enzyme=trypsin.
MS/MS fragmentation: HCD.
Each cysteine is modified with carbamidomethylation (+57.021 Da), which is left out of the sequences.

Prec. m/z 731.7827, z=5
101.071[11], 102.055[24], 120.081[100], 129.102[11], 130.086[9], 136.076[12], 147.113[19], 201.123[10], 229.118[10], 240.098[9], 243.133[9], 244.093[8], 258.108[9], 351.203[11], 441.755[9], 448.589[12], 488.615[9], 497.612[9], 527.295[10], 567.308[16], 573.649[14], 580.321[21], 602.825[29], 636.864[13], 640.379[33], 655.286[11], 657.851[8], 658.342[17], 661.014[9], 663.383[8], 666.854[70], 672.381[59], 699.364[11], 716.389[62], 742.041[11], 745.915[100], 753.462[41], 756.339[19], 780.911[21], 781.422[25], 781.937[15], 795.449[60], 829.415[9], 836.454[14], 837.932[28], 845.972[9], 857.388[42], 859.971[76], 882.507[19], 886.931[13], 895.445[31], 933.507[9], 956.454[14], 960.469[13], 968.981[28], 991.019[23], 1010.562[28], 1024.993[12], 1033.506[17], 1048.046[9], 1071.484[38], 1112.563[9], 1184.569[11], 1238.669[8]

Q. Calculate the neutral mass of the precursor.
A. Computed: 3653.877 Da. Method: (m/z − 1.00728) × 5.

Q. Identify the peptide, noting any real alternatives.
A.
  EVRLVPGRHDIAFVEFDNEVQAGAARDALQGFK (prob. 98%)

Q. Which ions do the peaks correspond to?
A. 101.071 -> imm. Q, 102.055 -> a1, 120.081 -> imm. F, 129.102 -> y1-H2O, 130.086 -> y1-NH3, 147.113 -> y1, 201.123 -> a2, 229.118 -> b2, 244.093 -> NE internal, 351.203 -> y3, 448.589 -> b12^3+, 497.612 -> b13^3+, 567.308 -> y11^2+, 573.649 -> b15^3+, 580.321 -> b10^2+, 602.825 -> y12^2+, 636.864 -> b11^2+, 657.851 -> y13-H2O^2+, 658.342 -> y13-NH3^2+, 661.014 -> b17^3+, 663.383 -> y6, 666.854 -> y13^2+, 672.381 -> b12^2+, 716.389 -> y14^2+, 742.041 -> b19^3+, 745.915 -> b13^2+, 780.911 -> y15^2+, 795.449 -> b14^2+, 829.415 -> y16-NH3^2+, 837.932 -> y16^2+, 859.971 -> b15^2+, 886.931 -> y17-NH3^2+, 895.445 -> y17^2+, 933.507 -> b16^2+, 960.469 -> y18-NH3^2+, 968.981 -> y18^2+, 991.019 -> b17^2+, 1024.993 -> y19-NH3^2+, 1033.506 -> y19^2+, 1048.046 -> b18^2+, 1112.563 -> b19^2+